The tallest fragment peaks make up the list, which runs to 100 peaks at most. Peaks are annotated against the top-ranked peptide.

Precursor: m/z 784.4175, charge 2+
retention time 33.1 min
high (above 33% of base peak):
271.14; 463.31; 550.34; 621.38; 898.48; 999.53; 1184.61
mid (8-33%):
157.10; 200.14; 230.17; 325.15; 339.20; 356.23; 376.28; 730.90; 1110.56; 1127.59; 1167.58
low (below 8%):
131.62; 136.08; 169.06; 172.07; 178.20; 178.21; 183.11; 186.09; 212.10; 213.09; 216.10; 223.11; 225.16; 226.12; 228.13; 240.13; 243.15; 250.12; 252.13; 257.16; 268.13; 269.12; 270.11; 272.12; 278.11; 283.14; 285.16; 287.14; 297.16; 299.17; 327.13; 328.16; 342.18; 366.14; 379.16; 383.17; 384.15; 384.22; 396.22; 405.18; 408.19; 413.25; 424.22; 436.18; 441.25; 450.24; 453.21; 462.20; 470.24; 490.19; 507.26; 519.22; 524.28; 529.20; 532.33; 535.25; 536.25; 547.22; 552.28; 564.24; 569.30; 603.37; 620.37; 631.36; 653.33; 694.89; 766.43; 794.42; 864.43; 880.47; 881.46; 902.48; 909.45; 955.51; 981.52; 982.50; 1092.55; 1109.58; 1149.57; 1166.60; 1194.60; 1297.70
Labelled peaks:
- 376.28: y1 +K[+229.1629]
- 463.31: y2 +S
- 550.34: y3 +S
- 621.38: y4 +A
- 898.48: y6 +NY
- 999.53: y7 +T
- 1127.59: y8 +Q
- 1184.61: y9 +G
- 1297.70: y10 +I
- 157.10: b2 +VG
- 271.14: b3 +N
- 384.22: b4 +I
- 441.25: b5 +G
- 569.30: b6 +Q
- 532.33: y3-H2O
- 603.37: y4-H2O
- 766.43: y5-H2O
- 880.47: y6-H2O
- 881.46: y6-NH3
- 981.52: y7-H2O
- 982.50: y7-NH3
- 1109.58: y8-H2O
- 1110.56: y8-NH3
- 1166.60: y9-H2O
- 1167.58: y9-NH3
- 424.22: b5-NH3
- 552.28: b6-NH3
- 653.33: b7-NH3
- 243.15: a3
- 356.23: a4
- 413.25: a5
- 172.07: internal GN
- 186.09: internal GQ
- 200.14: internal NI-CO
- 216.10: internal TN
- 228.13: internal NI
- 250.12: internal NY-CO
- 269.12: internal GQT-H2O
- 278.11: internal NY
- 285.16: internal GNI
- 287.14: internal GQT
- 299.17: internal IGQ
- 342.18: internal GNIG
- 379.16: internal TNY
- 436.18: internal NYAS
- 136.08: Y immonium
- 230.17: tag ion
Candidate: VGNIGQTNYASSK[+229.1629]
Conf.: secure, 99%
Close rivals: none in contention
Modified residues: a TMT 6/10/11-plex tag on K13 | Molecular formula: C64[13C]4H111N18[15N]O23 | Theoretical neutral mass: 1566.8205 Da | Precursor error: -0.0 ppm | Explained intensity: 83% | Bond coverage: 10 of 12 | From protein: (3R)-3-hydroxyacyl-CoA dehydrogenase (Hsd17b8, P50171) | Location: 159-171 | Species: Mus musculus | Precursor neutral mass: 1566.820 Da | Order not fixed by the main ion series: V1-G2, N8-Y9

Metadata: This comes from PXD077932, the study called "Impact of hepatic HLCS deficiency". The sample under study is from Mus musculus. Experimental condition: run type: fraction series; material: liver; genotype: Hlcs floxed; time: 24 h fasted; tmt mix: eGFP-injected control and iCre-injected Hlcs liver knockout; fraction: 19. Protease: trypsin. Instrument and fragmentation method: Orbitrap Fusion Lumos, HCD.